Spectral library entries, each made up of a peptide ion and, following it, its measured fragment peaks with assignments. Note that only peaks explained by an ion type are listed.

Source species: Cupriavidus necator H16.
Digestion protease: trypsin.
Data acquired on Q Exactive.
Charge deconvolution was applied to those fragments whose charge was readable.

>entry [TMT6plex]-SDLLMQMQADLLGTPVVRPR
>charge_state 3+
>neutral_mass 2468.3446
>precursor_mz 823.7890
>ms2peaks
101.07:158 <imm. Q>, 104.05:250 <imm. M>, 112.09:75 <imm. R-NH3>, 158.09:57 <y1-NH3>, 175.12:265 <y1>,
230.17:474 <whole tag>, 272.18:115 <y2>, 432.23:229 <b2>, 545.32:234 <b3>, 658.40:603 <b4>,
706.44:145 <y6-NH3>, 723.47:279 <y6>, 789.44:361 <b5>, 864.51:159 <y8-NH3>, 881.54:166 <y8>,
917.50:460 <b6>, 977.60:65 <y9-NH3>, 994.61:78 <y9>, 1019.57:57 <y18^2>, 1048.54:161 <b7>,
1107.71:288 <y10>, 1362.66:133 <b10>, 2469.36:999 <precursor>
Match confidence: almost certain

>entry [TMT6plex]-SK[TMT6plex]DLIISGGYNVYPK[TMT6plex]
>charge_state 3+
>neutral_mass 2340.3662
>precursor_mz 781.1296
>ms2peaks
136.08:313 <imm. Y>, 186.12:43 <int NV-CO>, 214.12:32 <int NV>, 230.17:550 <whole tag>, 237.17:64 <y2^2>,
258.15:66 <int ISG>, 278.11:41 <int YN>, 376.28:366 <y1>, 473.33:999 <y2>, 735.46:76 <y4>,
789.49:747 <b3>, 849.51:43 <y5>, 902.57:431 <b4>, 987.66:188 <a5>, 1015.66:645 <b5>,
1100.75:58 <a6>, 1128.74:355 <b6>, 1197.76:52 <b7-H2O>, 1213.64:61 <y9>, 1215.78:109 <b7>,
1329.82:418 <b9>, 1464.89:171 <a10>, 1492.88:188 <b10>, 1588.91:47 <b11-H2O>, 1606.92:492 <b11>,
1705.99:95 <b12>
Match confidence: almost certain

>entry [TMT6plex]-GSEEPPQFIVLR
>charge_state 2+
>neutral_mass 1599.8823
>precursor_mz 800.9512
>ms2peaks
101.07:22 <imm. Q>, 112.09:23 <imm. R-NH3>, 120.08:115 <imm. F>, 158.09:33 <y1-NH3>, 175.12:208 <y1>,
230.17:265 <whole tag>, 271.17:53 <y2-NH3>, 323.17:51 <int PPQ>, 346.23:25 <a2>, 374.23:32 <b2>,
470.24:37 <int PPQF>, 475.27:38 <a3>, 503.27:94 <b3>, 583.33:29 <int PPQFI>, 604.32:62 <a4>,
632.31:237 <b4>, 682.40:26 <int PPQFIV>, 729.36:34 <b5>, 872.54:20 <y7>, 952.56:27 <y8-NH3>,
954.48:110 <b7>, 969.59:274 <y8>, 1073.55:31 <a8>, 1098.63:36 <y9>, 1101.55:102 <b8>,
1426.78:40 <b11>, 1600.90:999 <precursor>
Match confidence: almost certain

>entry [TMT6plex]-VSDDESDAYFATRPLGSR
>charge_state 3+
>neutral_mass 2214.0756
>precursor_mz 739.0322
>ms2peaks
102.06:34 <imm. E>, 112.09:41 <imm. R-NH3>, 120.08:108 <imm. F>, 136.08:198 <imm. Y>, 158.09:32 <y1-NH3>,
175.12:180 <y1>, 203.07:24 <int SD>, 230.17:260 <whole tag>, 301.24:58 <a1>, 329.24:61 <b1>,
512.28:30 <y5-NH3>, 529.31:118 <y5>, 531.30:68 <b3>, 646.33:100 <b4>, 668.39:17 <y6-NH3>,
769.43:61 <y7-NH3>, 775.37:99 <b5>, 840.47:100 <y8-NH3>, 862.40:19 <b6>, 977.43:184 <b7>,
987.54:114 <y9-NH3>, 1004.57:28 <y9>, 1048.47:122 <b8>, 1150.60:38 <y10-NH3>, 1211.53:38 <b9>,
1221.64:17 <y11-NH3>, 1238.67:313 <y11>, 1440.73:43 <y13>, 1569.77:109 <y14>, 1684.79:111 <y15>,
1886.86:49 <y17>, 2215.09:999 <precursor>
Match confidence: almost certain